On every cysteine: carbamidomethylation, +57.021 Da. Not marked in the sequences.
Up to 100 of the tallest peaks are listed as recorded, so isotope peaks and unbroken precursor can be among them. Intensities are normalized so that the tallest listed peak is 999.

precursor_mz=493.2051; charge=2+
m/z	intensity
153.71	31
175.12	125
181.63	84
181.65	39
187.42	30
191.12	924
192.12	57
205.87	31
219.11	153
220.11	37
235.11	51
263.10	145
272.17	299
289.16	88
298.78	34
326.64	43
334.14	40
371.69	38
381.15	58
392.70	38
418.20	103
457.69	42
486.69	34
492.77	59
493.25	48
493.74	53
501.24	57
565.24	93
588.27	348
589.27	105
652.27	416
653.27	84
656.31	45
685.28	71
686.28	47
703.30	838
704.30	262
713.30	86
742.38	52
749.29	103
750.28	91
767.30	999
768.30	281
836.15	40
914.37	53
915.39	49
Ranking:
- AFDSM[Oxidation]ENR: 0.99
Modified residues: oxidation on M5
Elemental formula: C39H60N12O16S
Calculated monoisotopic mass: 984.3971 Da
Mass error: -1.5 ppm
Share of listed intensity explained: 81%
Protein: Dipeptidyl aminopeptidase B (DAP2, P18962)
Organism: Saccharomyces cerevisiae
Observed mass: 984.396 Da
Peptide ends: one end was not made by the enzyme
Identified fragments:
y1: 175.12
y2: 289.16
y3: 418.20
y4: 565.24
y5: 652.27
y5 2+: 326.64
y6: 767.30
y7: 914.37
y7 2+: 457.69
b2: 219.11
b3: 334.14
y4-CH4SO: 501.24
y5-CH4SO: 588.27
y6-CH4SO: 703.30
y6-H2O: 749.29
y6-NH3: 750.28
a2: 191.12
internal FD-CO: 235.11
internal FD: 263.10
a2 M+1: 192.12
b2 M+1: 220.11
y5-CH4SO M+1: 589.27
y5 M+1: 653.27
y6-CH4SO M+1: 704.30
y6 M+1: 768.30

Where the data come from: The sample under study is from Saccharomyces cerevisiae. Conditions of this sample: strain: BY4741; material: isolated vacuoles; genotype: wild type; time: stationary phase. Digestion was done with trypsin. Instrument and fragmentation method: Orbitrap Eclipse, HCD.